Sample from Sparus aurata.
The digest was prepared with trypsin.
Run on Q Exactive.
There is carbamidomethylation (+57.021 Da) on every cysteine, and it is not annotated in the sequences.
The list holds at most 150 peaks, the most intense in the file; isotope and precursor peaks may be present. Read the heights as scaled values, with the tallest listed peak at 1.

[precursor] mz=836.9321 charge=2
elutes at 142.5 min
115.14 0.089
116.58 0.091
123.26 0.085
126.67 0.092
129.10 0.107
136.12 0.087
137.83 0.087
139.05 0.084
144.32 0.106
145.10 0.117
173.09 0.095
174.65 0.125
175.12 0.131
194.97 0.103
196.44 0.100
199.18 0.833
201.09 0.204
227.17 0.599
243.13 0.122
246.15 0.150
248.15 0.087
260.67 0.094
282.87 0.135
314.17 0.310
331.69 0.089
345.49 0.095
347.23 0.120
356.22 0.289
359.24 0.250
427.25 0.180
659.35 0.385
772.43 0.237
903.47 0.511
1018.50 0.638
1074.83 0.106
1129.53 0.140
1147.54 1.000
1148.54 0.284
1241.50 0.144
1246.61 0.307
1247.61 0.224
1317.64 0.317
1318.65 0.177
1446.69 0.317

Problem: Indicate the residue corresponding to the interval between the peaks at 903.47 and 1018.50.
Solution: Measured gap 115.03 versus residue mass 115.03: a match to aspartate (D).

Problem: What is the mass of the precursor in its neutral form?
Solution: 1671.850 Da = 2 × (m/z − 1.00728).

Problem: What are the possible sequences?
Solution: LLEAVEDMLANDIAR
Confidence: 0.99
Alternative assignments: none close

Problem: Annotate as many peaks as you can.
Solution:
173.09 int EA-28
175.12 y1
199.18 a2
201.09 int EA
227.17 b2
243.13 int LE
246.15 y2
314.17 int LEA
356.22 b3
359.24 y3
427.25 b4
659.35 y6
772.43 y7
903.47 y8
1018.50 y9
1129.53 y10-18
1147.54 y10
1148.54 y10 isotope
1246.61 y11
1247.61 y11 isotope
1317.64 y12
1318.65 y12 isotope
1446.69 y13